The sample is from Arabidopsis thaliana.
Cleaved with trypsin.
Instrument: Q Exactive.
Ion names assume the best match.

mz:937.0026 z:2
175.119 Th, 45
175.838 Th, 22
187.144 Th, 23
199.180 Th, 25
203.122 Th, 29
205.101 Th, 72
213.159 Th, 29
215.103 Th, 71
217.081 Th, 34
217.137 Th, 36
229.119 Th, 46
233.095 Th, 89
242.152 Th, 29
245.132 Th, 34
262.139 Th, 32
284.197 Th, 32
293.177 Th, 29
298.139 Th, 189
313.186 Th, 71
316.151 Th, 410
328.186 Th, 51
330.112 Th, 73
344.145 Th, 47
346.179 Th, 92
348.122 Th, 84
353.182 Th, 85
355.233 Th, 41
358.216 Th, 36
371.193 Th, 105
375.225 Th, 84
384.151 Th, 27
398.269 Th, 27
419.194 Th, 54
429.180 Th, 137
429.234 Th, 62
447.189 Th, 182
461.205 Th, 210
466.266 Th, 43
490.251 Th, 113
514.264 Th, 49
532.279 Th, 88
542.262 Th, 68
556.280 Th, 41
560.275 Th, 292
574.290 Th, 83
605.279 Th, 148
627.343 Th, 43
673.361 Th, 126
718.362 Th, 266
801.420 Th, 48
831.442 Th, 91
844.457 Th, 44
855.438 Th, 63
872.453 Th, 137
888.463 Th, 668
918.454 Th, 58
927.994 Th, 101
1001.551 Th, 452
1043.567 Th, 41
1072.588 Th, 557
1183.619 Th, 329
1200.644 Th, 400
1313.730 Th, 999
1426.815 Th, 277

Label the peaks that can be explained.
- 205.101: internal TM-CO
- 215.103: b2
- 217.081: internal DT
- 217.137: internal MI-CO
- 229.119: internal LD
- 233.095: internal TM
- 242.152: internal IQ
- 245.132: internal MI
- 262.139: y2
- 284.197: internal IGL
- 298.139: b3-H2O
- 313.186: internal IQA
- 316.151: b3
- 330.112: internal DTM-H2O
- 344.145: internal LDD
- 346.179: internal TMI
- 348.122: internal DTM
- 355.233: internal IIQ
- 358.216: internal MII
- 375.225: y3
- 419.194: a4
- 429.180: b4-H2O
- 447.189: b4
- 461.205: internal DTMI
- 490.251: y4
- 532.279: a5
- 542.262: b5-H2O
- 560.275: b5
- 605.279: y5
- 673.361: b6
- 718.362: y6
- 801.420: b7
- 831.442: y7
- 844.457: a8
- 855.438: b8-NH3
- 872.453: b8
- 888.463: y8
- 927.994: p-H2O++
- 1001.551: y9
- 1072.588: y10
- 1183.619: y11-NH3
- 1200.644: y11
- 1313.730: y12
- 1426.815: y13

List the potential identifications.
VDTMIIQAIGLLDDLDK (almost certain)

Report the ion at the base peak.
The signal at m/z 1313.730 corresponds to y12, namely the last 12 residues (IQAIGLLDDLDK), charge 1+.

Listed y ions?
y2, y3, y4, y5, y6, y7, y8, y9, y10, y11, y12 and y13.